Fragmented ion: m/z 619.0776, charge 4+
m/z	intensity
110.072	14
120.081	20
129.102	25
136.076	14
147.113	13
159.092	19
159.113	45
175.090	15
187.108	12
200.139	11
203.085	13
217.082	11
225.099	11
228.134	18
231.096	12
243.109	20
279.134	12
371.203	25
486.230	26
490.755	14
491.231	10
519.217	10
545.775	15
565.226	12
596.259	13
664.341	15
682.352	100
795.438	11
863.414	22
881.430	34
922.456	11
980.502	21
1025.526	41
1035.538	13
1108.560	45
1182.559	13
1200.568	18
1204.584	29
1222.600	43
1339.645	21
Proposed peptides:
- QC[+57.0215]GHLITAVQNIITELPVN[+0.9840]SHK, confident
Molecular formula: C107H177N31O34S
Calculated mass: 2472.2795 Da
Matched intensity: 68%
From protein: Ankyrin repeat, SAM and basic leucine zipper domain-containing protein 1 (Asz1, Q8VD46)
Location: 366-387
Protein's organism: Mus musculus
Observed mass: 2472.281 Da
Order taken from the database: Q1-L5, I6-A8, T14-E15, P17-V18, S20-H21
Assigned peaks: imm. H = 110.072, y1-H2O = 129.102, y1 = 147.113, internal VQ-CO = 200.139, internal SH = 225.099, internal VQ = 228.134, internal TE = 231.096, internal QN = 243.109, y3 = 371.203, y4 = 486.230, b9^2 = 490.755, b10-H2O^2 = 545.775, b5 = 596.259, y6-H2O = 664.341, y6 = 682.352, y7 = 795.438, b8-H2O = 863.414, b8 = 881.430, b9 = 980.502, y9 = 1025.526, b10 = 1108.560, b11-H2O = 1204.584, b11 = 1222.600

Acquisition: The sample was prepared from Mus musculus. The sample: material: testis; genotype: wild type; time: adult; extract: immunoprecipitate. The protease here was trypsin. The data come from Q Exactive. Fragment m/z values are singly charged equivalents where a charge could be assigned, and as recorded otherwise.